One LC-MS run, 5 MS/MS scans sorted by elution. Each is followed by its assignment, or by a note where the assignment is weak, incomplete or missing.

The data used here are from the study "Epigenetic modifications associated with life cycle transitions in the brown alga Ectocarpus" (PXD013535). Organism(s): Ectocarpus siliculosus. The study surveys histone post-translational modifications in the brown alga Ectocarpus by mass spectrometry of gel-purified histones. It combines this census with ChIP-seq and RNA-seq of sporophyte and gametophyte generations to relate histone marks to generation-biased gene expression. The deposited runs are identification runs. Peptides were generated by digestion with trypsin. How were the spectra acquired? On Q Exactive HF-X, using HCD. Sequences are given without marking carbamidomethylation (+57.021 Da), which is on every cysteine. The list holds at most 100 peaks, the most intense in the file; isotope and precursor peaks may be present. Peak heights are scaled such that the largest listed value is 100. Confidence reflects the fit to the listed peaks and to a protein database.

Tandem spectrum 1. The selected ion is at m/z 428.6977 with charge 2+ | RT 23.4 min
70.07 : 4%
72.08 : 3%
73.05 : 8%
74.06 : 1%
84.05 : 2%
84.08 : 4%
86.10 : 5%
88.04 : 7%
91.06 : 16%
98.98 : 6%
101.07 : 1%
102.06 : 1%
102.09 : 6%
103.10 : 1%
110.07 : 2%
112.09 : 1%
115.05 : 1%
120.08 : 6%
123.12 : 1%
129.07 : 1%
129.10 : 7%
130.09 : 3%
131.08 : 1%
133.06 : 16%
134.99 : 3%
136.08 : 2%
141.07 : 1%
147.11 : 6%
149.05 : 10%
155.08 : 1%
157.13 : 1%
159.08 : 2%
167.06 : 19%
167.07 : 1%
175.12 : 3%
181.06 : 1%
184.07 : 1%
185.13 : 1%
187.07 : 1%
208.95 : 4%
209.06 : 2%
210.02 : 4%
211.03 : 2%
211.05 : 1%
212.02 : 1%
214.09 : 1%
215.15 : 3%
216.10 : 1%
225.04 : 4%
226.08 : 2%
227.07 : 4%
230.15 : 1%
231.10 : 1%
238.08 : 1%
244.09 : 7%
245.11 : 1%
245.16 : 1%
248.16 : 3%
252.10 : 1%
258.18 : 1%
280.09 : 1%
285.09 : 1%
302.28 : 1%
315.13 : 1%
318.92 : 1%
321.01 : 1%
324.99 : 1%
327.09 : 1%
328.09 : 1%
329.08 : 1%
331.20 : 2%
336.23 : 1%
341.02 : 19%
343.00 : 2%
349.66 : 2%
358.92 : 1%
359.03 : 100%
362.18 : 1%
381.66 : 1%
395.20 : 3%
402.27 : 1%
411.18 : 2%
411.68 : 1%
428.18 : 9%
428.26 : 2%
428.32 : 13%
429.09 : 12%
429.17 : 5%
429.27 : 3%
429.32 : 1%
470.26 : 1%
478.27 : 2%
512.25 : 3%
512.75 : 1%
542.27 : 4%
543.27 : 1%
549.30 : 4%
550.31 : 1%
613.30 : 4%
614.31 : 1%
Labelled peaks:
74.06	Imm-T
84.05	Imm-Q-NH3
84.08	Imm-K-NH3
88.04	a1+
101.07	Imm-Q
120.08	Imm-F
129.10	y1-H2O+
130.09	y1-NH3+
147.11	y1+
216.10	a2+
226.08	b2-H2O+
227.07	b2-NH3+
230.15	y2-H2O+
244.09	b2+
248.16	y2+
315.13	b3+
331.20	y3-CH4SO+
362.18	y6-H2O++
395.20	y3+
478.27	y4-CH4SO+
542.27	y4+
543.27	y4+ M+1
549.30	y5-CH4SO+
550.31	y5-CH4SO+ M+1
613.30	y5+
614.31	y5+ M+1
Call: DQAFM(+15.99)TK (probable)
Share of listed intensity explained: 19%

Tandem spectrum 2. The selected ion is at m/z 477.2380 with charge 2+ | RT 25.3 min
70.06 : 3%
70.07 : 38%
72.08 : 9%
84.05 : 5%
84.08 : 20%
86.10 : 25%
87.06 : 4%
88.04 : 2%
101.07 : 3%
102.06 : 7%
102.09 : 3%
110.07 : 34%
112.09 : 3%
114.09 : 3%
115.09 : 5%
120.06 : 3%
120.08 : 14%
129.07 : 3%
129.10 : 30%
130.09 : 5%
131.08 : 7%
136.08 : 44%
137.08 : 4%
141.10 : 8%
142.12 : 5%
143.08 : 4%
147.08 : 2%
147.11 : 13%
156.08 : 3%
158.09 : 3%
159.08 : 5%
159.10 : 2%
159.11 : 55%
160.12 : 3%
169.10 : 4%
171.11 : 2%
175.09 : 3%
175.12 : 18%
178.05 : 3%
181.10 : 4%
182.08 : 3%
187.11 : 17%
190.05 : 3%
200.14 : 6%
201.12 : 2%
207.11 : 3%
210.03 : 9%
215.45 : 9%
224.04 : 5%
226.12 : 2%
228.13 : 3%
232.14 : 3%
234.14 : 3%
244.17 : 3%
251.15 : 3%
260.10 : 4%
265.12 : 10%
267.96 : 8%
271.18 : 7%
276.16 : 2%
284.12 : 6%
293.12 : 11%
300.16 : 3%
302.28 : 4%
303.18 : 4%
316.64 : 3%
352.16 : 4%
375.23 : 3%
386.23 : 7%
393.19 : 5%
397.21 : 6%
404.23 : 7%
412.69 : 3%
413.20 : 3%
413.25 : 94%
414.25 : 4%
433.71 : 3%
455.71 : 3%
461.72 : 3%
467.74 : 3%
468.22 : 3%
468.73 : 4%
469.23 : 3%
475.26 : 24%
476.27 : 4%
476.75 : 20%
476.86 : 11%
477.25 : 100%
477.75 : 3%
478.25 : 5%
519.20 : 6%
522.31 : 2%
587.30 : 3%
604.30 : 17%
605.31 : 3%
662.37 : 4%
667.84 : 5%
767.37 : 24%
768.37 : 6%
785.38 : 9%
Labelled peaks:
72.08	Imm-V
84.05	Imm-E-H2O
102.06	Imm-E
112.09	Imm-R-NH3
136.08	Imm-Y
137.08	Imm-Y M+1
158.09	y1-NH3+
159.11	a2+
160.12	a2+ M+1
169.10	b2-H2O+
175.12	y1+
187.11	b2+
232.14	y2+
303.18	y3+
404.23	y4+
468.22	precursor-H2O++
468.73	precursor-NH3++
475.26	y5+
476.27	y5+ M+1
604.30	y6+
605.31	y6+ M+1
767.37	y7+
768.37	y7+ M+1
Call: SVYEATAGR (confident)
Share of listed intensity explained: 28%

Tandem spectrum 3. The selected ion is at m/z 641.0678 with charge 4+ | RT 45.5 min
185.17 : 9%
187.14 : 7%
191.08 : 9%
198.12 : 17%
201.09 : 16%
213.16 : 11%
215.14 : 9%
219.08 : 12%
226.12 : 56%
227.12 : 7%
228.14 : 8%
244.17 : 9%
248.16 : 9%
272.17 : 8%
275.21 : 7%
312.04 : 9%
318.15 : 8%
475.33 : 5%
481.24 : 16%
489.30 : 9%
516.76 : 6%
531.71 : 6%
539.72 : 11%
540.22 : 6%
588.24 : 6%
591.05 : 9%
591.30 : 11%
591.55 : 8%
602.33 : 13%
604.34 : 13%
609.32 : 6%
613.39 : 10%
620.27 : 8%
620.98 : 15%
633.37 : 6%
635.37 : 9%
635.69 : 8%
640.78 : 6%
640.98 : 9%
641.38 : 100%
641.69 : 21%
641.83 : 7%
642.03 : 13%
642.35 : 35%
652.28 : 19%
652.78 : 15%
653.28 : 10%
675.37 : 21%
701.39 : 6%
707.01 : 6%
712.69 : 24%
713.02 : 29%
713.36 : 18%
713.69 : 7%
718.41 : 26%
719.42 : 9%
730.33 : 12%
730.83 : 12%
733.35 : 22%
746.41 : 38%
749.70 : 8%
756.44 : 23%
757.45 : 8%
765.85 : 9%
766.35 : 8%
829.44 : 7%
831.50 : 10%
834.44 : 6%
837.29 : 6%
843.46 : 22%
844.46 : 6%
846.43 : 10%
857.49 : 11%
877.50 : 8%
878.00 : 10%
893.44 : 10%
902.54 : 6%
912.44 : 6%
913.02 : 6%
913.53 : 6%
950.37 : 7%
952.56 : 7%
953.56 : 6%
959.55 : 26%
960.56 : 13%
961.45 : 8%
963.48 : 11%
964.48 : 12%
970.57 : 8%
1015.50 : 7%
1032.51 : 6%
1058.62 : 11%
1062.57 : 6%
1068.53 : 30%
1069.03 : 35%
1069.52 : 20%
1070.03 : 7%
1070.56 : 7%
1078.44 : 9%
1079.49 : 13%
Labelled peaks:
201.09	b2+
275.21	y2+
475.33	y4+
591.05	y21++++
591.30	y21++++ M+1
591.55	y21++++ M+2
620.27	b6-H2O+
701.39	y6-NH3+
712.69	y19+++
713.02	y19+++ M+1
713.36	y19+++ M+2
713.69	y19+++ M+3
718.41	y6+
719.42	y6+ M+1
831.50	y7+
902.54	y8+
959.55	y9+
960.56	y9+ M+1
1058.62	y10+
1068.53	y19++
1069.03	y19++ M+1
Call: AEPQPDNDEHELQVGAINESIKK (probable)
Share of listed intensity explained: 24%

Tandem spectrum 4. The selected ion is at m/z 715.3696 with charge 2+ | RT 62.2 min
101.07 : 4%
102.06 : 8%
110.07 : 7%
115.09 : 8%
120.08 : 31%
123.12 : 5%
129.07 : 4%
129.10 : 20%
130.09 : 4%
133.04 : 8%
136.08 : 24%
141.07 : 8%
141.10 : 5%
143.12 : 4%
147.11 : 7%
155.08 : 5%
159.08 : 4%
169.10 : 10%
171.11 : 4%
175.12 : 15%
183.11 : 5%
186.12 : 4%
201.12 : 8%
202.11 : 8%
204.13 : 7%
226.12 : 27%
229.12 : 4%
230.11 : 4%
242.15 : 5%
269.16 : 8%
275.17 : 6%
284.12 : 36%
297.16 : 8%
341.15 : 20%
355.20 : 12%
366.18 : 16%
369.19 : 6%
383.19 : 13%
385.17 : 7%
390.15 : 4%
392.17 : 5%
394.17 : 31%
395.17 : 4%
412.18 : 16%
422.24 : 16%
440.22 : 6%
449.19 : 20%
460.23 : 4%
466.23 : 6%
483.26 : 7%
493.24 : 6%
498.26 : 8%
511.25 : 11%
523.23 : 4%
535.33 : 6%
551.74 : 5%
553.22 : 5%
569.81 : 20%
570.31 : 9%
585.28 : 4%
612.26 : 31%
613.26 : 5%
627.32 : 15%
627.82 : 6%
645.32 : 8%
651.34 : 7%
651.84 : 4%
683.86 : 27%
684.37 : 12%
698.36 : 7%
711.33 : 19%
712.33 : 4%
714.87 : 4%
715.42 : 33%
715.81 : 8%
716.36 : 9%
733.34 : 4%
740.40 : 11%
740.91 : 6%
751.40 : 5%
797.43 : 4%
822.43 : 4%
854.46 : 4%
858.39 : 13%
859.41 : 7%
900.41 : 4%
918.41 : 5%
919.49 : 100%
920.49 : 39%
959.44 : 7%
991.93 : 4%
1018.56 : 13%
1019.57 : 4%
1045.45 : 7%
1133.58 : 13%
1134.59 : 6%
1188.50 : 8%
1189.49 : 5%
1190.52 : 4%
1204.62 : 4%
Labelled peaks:
101.07	a2+
102.06	Imm-E
120.08	Imm-F
129.07	b2+
129.10	y1-H2O+
130.09	y1-NH3+
147.11	y1+
186.12	y2-H2O+
204.13	y2+
226.12	b3+
269.16	a4+
275.17	y3+
284.12	int PAD
297.16	b4+
341.15	int GPAD
355.20	int VPAS
383.19	int PADV
385.17	int PASE
394.17	b5-H2O+
395.17	b5-H2O+ M+1
422.24	y4+
483.26	a6+
493.24	b6-H2O+
498.26	int PASEI
511.25	b6+
535.33	y5+
645.32	int PASEIF
651.34	y13++
651.84	y13++ M+1
751.40	y7+
919.49	y9+
920.49	y9+ M+1
1018.56	y10+
1133.58	y11+
1134.59	y11+ M+1
1204.62	y12+
Call: AGPADVPASEIFAGK (confident)
Share of listed intensity explained: 48%

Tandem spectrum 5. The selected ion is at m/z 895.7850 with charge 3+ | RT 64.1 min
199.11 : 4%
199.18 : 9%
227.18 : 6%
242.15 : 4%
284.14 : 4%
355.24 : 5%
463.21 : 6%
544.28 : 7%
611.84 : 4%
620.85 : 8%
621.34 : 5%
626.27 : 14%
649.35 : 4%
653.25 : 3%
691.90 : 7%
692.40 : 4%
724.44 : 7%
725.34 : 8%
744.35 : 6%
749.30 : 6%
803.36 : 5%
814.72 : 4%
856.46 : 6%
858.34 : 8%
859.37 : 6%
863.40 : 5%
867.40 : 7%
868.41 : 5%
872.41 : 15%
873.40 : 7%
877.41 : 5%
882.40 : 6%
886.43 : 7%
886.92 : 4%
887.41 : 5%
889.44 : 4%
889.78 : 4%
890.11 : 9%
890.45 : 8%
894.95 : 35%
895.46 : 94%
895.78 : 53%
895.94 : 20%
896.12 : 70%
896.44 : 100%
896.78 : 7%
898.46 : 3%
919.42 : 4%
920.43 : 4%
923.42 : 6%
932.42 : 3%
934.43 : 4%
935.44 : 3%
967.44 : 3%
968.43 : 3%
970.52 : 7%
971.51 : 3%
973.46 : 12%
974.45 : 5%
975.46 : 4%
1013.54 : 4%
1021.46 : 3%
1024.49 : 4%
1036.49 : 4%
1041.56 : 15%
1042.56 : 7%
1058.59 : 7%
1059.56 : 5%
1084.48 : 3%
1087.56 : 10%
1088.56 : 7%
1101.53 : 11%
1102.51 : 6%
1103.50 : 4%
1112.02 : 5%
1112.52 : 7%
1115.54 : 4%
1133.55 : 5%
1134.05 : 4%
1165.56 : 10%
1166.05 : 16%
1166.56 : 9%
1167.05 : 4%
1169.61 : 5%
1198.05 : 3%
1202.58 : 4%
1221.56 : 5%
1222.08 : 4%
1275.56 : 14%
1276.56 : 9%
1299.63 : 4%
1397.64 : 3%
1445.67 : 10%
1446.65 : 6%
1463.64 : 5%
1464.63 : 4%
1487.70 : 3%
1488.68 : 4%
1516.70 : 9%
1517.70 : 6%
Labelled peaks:
199.18	a2+
227.18	b2+
355.24	b3+
621.34	b5-NH3+
744.35	y15++
867.40	y17++
889.44	precursor-H2O+++
889.78	precursor-H2O+++ M+1
890.11	precursor-H2O+++ M+2
890.45	precursor-H2O+++ M+3
898.46	y9+
935.44	y19-CH4SO++
967.44	y19++
1133.55	y22-CH4SO++
1134.05	y22-CH4SO++ M+1
1165.56	y22++
1299.63	y13+
1487.70	y15+
Call: LLQPWLEAM(+15.99)VSTGNTETATHNAVGK as its M+1 isotope (possible)